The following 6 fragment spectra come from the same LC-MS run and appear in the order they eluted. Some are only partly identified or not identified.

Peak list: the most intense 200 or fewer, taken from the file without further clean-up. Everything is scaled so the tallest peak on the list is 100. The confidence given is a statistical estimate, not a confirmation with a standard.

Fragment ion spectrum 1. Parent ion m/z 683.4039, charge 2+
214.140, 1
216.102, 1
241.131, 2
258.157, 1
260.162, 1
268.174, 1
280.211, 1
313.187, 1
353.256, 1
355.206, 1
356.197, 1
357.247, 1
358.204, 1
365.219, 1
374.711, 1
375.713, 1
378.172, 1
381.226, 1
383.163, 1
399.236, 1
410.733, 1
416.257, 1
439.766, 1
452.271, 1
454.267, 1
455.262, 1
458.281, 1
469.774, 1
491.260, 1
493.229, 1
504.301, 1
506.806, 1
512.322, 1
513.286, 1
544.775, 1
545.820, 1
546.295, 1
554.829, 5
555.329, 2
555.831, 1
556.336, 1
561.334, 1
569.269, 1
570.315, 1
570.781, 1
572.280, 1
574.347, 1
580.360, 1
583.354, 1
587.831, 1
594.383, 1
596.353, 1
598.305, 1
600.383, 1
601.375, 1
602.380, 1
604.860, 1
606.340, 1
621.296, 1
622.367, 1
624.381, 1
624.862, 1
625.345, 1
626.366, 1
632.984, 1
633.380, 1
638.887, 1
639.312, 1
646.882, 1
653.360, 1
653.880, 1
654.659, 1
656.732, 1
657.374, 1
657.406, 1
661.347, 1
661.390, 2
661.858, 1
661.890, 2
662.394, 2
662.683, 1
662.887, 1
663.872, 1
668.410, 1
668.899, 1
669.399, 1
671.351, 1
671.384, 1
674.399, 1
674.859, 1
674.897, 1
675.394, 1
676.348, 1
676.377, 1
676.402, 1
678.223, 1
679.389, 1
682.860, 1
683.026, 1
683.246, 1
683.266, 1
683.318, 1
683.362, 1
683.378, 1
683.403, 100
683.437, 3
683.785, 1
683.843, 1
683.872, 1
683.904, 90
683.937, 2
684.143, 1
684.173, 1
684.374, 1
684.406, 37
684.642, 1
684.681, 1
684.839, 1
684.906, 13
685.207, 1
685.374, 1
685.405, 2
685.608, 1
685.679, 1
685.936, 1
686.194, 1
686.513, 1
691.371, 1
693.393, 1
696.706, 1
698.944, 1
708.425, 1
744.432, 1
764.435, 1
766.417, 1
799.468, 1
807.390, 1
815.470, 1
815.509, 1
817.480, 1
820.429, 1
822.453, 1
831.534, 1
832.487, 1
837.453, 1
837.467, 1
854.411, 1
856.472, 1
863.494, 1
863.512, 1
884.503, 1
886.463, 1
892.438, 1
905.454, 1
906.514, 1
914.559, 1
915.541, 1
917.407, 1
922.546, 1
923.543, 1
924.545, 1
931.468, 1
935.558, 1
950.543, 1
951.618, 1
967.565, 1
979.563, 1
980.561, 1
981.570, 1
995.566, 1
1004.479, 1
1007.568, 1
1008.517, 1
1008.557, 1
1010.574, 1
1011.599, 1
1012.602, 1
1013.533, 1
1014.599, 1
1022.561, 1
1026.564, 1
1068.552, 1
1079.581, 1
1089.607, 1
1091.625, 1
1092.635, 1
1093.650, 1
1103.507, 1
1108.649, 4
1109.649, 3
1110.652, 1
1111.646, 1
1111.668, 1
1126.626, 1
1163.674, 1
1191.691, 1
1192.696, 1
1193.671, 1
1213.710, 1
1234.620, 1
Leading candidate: no peptide assigned

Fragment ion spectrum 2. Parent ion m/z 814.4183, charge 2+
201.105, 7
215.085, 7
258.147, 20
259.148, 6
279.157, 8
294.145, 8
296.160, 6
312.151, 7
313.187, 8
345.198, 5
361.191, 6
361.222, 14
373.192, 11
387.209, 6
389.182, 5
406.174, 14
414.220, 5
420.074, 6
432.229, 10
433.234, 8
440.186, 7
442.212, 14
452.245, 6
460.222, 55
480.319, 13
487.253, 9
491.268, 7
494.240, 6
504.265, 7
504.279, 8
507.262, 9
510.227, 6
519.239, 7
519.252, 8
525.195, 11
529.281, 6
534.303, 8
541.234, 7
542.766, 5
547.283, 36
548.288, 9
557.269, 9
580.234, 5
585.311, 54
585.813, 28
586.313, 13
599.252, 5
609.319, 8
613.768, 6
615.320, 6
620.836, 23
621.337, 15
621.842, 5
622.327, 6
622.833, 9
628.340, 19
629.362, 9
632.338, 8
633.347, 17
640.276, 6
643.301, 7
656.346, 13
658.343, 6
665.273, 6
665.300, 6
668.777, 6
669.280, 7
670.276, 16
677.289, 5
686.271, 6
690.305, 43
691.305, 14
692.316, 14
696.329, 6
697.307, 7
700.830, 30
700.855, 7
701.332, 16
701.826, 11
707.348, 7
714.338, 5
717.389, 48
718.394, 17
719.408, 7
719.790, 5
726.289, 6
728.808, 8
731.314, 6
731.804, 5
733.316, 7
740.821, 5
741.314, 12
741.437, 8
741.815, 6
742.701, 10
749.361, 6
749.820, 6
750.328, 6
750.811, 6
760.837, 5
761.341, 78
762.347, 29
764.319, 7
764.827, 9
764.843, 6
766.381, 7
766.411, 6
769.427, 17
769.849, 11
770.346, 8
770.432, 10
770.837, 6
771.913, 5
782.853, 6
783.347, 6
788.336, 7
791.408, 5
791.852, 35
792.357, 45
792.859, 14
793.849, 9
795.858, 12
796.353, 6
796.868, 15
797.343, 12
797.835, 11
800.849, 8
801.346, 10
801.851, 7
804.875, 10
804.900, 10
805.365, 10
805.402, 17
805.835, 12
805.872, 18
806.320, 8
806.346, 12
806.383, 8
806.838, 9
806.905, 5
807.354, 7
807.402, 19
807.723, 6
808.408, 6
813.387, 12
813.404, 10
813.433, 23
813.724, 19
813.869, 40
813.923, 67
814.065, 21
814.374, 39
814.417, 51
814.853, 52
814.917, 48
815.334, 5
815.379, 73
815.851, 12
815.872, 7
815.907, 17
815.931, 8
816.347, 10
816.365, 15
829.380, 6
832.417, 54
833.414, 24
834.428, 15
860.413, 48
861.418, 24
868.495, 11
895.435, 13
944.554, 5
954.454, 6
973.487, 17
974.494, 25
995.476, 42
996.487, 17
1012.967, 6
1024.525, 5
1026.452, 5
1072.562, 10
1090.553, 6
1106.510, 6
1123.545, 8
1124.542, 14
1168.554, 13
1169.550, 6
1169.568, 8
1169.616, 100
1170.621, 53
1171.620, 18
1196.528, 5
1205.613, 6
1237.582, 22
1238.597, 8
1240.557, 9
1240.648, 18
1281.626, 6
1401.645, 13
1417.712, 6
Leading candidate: LIYNQYDGIGEVSR picked at isotope +1 (99%)
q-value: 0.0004
Interpreted peaks: 361.222 is y3; 487.253 is b4-NH3; 504.279 is b4; 529.281 is y5-H2O; 547.283 is y5; 548.288 is y5 iso1; 615.320 is b5-NH3; 632.338 is b5; 633.347 is b5 iso1; 692.316 is y12-NH3++; 700.830 is y12++; 701.332 is y12++ iso1; 717.389 is y7; 718.394 is y7 iso1; 804.900 is precursor-H2O++; 805.402 is precursor-NH3++; 832.417 is y8; 833.414 is y8 iso1; 995.476 is y9; 996.487 is y9 iso1; 1106.510 is y10-NH3; 1123.545 is y10; 1124.542 is y10 iso1; 1237.582 is y11

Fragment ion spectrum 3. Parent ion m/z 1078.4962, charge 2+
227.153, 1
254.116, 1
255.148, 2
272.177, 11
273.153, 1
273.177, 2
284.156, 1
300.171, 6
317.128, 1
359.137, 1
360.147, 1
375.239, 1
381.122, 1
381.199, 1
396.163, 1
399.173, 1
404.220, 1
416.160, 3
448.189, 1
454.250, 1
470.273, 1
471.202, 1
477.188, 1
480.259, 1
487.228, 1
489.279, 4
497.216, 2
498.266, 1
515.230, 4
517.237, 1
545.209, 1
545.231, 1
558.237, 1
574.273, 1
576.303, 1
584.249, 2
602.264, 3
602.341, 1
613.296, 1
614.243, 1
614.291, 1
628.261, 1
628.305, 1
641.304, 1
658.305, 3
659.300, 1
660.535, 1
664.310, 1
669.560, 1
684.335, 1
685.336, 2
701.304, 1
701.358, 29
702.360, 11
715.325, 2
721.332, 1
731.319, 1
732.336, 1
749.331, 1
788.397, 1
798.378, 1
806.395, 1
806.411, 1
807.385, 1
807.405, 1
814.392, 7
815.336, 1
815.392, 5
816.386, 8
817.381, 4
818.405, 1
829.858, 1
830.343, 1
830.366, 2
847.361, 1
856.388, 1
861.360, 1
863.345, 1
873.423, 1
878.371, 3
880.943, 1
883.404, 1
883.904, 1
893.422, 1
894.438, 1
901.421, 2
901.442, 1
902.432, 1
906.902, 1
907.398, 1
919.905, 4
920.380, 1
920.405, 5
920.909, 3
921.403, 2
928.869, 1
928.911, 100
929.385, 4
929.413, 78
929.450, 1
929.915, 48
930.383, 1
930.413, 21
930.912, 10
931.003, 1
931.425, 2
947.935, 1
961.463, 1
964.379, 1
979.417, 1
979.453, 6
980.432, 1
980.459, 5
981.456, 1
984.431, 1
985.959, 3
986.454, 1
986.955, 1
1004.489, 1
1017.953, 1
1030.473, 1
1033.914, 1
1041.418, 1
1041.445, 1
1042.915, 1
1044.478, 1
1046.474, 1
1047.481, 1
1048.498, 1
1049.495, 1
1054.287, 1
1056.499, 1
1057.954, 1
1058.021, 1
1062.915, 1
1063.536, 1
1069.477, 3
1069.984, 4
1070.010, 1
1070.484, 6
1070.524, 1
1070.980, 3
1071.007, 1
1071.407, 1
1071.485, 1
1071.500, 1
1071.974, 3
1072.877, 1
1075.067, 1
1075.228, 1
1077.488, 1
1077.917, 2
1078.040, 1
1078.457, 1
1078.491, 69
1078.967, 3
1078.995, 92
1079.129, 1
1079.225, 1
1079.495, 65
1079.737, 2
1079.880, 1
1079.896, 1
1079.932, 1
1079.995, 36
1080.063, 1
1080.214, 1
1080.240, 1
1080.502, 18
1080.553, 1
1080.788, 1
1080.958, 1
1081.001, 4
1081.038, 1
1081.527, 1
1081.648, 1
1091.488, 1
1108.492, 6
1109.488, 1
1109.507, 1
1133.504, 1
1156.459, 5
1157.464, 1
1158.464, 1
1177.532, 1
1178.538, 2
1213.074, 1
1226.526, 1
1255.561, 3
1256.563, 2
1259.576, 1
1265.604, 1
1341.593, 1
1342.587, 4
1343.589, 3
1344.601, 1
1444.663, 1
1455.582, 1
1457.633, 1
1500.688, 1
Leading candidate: no peptide assigned

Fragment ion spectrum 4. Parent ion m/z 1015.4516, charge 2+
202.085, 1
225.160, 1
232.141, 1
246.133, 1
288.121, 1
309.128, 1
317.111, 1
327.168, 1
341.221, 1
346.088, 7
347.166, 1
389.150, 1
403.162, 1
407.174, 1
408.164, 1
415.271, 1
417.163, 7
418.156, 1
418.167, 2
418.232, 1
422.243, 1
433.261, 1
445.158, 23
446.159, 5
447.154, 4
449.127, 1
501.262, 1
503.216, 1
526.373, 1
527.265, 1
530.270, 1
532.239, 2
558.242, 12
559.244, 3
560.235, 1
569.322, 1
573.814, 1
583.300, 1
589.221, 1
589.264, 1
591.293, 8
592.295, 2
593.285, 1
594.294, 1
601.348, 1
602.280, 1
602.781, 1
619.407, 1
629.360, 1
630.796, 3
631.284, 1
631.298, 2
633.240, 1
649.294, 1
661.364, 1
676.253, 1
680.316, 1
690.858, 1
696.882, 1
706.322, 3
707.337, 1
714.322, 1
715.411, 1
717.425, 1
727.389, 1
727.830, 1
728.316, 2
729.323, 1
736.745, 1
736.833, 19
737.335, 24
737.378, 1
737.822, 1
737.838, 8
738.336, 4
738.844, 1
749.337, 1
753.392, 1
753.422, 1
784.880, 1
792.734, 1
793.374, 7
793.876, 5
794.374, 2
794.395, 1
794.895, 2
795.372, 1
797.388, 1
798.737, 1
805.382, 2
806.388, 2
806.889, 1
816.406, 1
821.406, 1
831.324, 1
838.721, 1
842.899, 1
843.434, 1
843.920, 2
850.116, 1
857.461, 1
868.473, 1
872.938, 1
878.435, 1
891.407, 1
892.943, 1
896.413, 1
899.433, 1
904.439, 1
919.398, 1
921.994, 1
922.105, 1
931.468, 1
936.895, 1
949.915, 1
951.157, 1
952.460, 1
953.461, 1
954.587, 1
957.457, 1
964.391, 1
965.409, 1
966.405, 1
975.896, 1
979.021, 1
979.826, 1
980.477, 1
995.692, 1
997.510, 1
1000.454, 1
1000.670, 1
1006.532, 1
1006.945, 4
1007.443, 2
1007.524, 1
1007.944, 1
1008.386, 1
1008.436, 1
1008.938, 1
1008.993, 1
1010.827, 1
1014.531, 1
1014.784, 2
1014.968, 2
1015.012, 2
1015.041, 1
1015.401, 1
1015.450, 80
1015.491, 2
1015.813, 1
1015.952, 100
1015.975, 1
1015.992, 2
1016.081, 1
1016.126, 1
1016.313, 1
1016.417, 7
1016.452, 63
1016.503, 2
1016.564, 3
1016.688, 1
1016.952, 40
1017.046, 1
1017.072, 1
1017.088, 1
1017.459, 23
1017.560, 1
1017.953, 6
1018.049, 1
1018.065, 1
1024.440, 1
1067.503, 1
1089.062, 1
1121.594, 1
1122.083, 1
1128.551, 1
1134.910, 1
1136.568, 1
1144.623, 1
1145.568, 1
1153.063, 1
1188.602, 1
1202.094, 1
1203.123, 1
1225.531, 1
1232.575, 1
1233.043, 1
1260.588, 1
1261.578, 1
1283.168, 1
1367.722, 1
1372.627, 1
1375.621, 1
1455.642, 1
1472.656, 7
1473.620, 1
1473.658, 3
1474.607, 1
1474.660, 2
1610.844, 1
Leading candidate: C(pyrocam)MAVIPDGHNFVDMLDGR (75%)
Interpreted peaks: 232.141 is y2; 346.088 is b3; 347.166 is y3; 417.163 is a4; 418.167 is a4 iso1; 445.158 is b4; 446.159 is b4 iso1; 558.242 is b5; 559.244 is b5 iso1; 591.293 is y5; 592.295 is y5 iso1; 593.285 is y10-H2O++; 602.280 is y10++; 602.781 is y10++ iso1; 630.796 is y11++; 631.298 is y11++ iso1; 706.322 is y6; 727.830 is y13-H2O++; 728.316 is y13-NH3++; 736.833 is y13++; 737.335 is y13++ iso1; 737.838 is y13++ iso2; 738.336 is y13++ iso3; 793.374 is y14++; 793.876 is y14++ iso1; 794.374 is y14++ iso2; 805.382 is y7; 806.388 is y7 iso1; 842.899 is y15++; 878.435 is y16++; 919.398 is b17-H2O++; 952.460 is y8; 964.391 is b9; 1006.945 is precursor-NH3++; 1007.443 is precursor-NH3++ iso1; 1007.944 is precursor-NH3++ iso2; 1015.450 is precursor++; 1015.952 is precursor++ iso1; 1225.531 is b11; 1260.588 is y11; 1375.621 is y12; 1455.642 is y13-NH3; 1472.656 is y13; 1473.658 is y13 iso1; 1474.660 is y13 iso2

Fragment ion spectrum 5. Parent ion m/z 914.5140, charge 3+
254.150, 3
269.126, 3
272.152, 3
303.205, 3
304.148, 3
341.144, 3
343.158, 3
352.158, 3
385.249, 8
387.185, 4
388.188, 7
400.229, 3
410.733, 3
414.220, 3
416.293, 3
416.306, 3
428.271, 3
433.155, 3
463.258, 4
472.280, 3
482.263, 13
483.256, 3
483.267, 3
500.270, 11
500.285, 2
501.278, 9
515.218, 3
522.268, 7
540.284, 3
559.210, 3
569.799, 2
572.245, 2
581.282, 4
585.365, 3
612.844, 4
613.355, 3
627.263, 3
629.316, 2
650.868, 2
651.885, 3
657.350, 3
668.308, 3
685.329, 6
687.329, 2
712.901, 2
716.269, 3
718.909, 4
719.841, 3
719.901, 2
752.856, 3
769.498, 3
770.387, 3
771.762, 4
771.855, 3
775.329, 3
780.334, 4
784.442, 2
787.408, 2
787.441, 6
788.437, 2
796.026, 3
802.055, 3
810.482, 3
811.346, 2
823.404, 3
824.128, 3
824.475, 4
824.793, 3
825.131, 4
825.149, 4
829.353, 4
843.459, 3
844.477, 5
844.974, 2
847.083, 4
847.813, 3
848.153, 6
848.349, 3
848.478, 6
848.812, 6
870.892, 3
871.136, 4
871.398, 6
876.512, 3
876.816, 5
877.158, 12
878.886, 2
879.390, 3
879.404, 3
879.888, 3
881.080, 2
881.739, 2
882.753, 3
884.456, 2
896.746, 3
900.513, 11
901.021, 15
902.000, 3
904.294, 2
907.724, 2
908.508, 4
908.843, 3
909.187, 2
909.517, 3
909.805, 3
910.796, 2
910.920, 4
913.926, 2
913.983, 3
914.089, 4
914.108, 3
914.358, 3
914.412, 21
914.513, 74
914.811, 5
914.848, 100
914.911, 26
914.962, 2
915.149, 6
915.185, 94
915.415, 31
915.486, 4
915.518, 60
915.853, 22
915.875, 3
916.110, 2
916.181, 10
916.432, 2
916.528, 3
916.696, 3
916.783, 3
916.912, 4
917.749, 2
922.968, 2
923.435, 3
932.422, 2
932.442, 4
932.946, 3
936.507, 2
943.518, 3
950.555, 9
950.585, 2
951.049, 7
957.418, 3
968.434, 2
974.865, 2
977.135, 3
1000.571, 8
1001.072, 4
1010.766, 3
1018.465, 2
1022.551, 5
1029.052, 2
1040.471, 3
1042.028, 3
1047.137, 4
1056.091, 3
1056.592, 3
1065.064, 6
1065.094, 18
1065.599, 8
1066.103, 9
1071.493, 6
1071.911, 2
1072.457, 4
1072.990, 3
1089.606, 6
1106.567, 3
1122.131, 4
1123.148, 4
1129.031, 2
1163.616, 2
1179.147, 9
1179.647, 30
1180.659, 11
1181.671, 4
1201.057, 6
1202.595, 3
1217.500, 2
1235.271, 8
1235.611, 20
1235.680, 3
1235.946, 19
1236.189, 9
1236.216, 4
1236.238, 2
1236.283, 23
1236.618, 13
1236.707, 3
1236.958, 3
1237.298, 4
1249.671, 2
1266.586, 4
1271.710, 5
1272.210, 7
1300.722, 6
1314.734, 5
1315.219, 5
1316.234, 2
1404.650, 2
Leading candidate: unassigned

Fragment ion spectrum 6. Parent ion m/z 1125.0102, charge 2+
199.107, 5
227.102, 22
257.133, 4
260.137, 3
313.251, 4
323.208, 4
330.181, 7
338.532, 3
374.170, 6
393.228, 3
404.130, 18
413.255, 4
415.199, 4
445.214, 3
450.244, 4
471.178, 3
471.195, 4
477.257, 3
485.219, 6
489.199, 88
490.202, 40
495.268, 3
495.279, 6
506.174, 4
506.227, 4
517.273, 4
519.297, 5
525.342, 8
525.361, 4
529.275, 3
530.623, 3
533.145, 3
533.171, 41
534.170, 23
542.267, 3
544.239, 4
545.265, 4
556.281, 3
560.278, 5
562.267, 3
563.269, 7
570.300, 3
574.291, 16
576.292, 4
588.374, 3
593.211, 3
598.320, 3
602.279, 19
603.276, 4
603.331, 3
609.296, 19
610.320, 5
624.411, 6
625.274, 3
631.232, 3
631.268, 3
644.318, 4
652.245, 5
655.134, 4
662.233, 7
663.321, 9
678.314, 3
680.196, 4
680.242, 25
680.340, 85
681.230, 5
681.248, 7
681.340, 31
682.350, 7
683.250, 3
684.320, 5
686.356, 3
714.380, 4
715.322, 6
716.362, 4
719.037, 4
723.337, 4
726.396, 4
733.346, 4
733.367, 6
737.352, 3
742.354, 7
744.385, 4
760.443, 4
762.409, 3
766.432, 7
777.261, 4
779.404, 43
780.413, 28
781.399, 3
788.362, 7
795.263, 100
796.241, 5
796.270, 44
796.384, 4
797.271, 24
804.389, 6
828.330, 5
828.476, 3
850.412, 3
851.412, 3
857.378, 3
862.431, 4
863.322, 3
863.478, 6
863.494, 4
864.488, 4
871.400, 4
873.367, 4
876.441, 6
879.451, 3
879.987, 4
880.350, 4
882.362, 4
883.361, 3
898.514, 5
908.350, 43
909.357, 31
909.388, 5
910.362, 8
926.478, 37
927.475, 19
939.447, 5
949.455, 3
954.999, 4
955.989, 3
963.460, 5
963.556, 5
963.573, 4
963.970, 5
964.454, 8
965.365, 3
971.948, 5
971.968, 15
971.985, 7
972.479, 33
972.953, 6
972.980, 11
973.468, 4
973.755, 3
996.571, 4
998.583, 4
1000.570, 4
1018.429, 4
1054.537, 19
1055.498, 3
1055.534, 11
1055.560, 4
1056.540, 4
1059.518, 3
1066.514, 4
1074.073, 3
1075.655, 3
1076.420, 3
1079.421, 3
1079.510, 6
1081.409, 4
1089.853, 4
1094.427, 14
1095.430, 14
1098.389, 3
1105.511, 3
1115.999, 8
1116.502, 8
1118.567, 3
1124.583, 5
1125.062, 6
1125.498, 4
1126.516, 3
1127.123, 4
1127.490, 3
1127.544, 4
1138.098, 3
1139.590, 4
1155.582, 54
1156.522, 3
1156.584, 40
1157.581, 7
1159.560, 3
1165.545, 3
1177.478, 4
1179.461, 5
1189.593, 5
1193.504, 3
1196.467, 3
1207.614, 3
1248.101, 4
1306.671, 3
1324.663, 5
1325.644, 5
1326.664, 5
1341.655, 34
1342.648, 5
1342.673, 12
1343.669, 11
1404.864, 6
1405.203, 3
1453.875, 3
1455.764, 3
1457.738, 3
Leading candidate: C(pyrocam)YPEFDIWTQFVADTFAR (75%)
Interpreted peaks: 199.107 is int. PE-CO; 227.102 is int. PE; 374.170 is int. PEF; 393.228 is y3; 404.130 is b3; 415.199 is int. DIW; 489.199 is int. PEFD; 490.202 is int. PEFD iso1; 529.275 is int. IWTQ; 533.171 is b4; 534.170 is b4 iso1; 562.267 is int. FDIW; 602.279 is int. PEFDI; 609.296 is y5; 652.245 is a5; 662.233 is b5-H2O; 663.321 is y6-NH3; 680.242 is b5; 680.340 is y6; 681.248 is b5 iso1; 681.340 is y6 iso1; 777.261 is b6-H2O; 779.404 is y7; 780.413 is y7 iso1; 788.362 is int. PEFDIW; 795.263 is b6; 796.270 is b6 iso1; 797.271 is b6 iso2; 850.412 is y14-NH3++; 880.350 is a7; 908.350 is b7; 909.357 is b7 iso1; 910.362 is b7 iso2; 926.478 is y8; 927.475 is y8 iso1; 963.460 is y16-NH3++; 963.970 is y16-NH3++ iso1; 971.968 is y16++; 1054.537 is y9; 1055.534 is y9 iso1; 1056.540 is y9 iso2; 1076.420 is b8-H2O; 1094.427 is b8; 1095.430 is b8 iso1; 1115.999 is precursor-H2O++; 1116.502 is precursor-H2O++ iso1; 1155.582 is y10; 1156.584 is y10 iso1; 1157.581 is y10 iso2; 1177.478 is b9-H2O; 1341.655 is y11; 1342.648 is y11 iso1

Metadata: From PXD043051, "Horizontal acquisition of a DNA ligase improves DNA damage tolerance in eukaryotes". Taxon: Adineta vaga. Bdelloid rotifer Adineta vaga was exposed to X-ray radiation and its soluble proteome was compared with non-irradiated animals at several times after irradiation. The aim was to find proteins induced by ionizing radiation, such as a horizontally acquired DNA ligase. Recorded for this sample: material: whole animal soluble protein extract. Digestion of the proteins employed trypsin. Note that the instrument was timsTOF Pro.